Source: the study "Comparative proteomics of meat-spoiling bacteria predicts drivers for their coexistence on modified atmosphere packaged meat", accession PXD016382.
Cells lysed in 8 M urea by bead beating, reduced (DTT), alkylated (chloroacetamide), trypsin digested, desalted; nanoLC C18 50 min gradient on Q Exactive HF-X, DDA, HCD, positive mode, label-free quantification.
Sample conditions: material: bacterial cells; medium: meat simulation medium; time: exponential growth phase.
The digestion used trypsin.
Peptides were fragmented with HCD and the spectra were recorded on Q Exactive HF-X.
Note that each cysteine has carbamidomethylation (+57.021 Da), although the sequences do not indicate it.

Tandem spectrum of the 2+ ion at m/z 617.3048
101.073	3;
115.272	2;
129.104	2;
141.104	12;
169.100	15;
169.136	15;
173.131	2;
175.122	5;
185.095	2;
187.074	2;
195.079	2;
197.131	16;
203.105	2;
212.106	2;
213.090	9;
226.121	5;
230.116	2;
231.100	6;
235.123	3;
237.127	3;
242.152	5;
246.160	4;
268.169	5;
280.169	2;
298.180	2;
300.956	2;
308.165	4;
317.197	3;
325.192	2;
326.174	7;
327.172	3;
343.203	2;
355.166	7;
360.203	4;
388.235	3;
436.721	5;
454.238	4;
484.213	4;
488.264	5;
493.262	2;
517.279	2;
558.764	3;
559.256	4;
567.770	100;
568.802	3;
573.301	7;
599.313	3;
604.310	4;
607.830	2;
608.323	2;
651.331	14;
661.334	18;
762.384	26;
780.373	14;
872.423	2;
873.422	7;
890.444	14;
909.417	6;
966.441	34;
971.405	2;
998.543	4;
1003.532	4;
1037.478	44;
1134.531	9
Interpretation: VPAGEEYQNAR (confidence 0.99)
Modified residues: none; Elemental formula: C52H80N16O19; Explained intensity: 66%; Cleavages seen: 10 of 10; Order not shown by the fragments: none
Interpreted peaks: imm(Q) = 101.073, PA-28 internal = 141.104, PA internal = 169.100, a2 = 169.136, y1 = 175.122, GE internal = 187.074, b2 = 197.131, PAG internal = 226.121, y2 = 246.160, b3 = 268.169, b4 = 325.192, PAGE internal = 355.166, y3 = 360.203, b5 = 454.238, PAGEE internal = 484.213, y4 = 488.264, y10-18^2 = 558.764, y10-17^2 = 559.256, y10^2 = 567.770, y5 = 651.331, y6 = 780.373, y7 = 909.417, y8 = 966.441, y9 = 1037.478, y10 = 1134.531
Looks chimeric with: ETIQTGSEAAAR (2+), giving b2 = 231.100, y3 = 317.197, y4 = 388.235, y5 = 517.279, y6 = 604.310, y7 = 661.334, y8 = 762.384, y9 = 890.444, y10 = 1003.532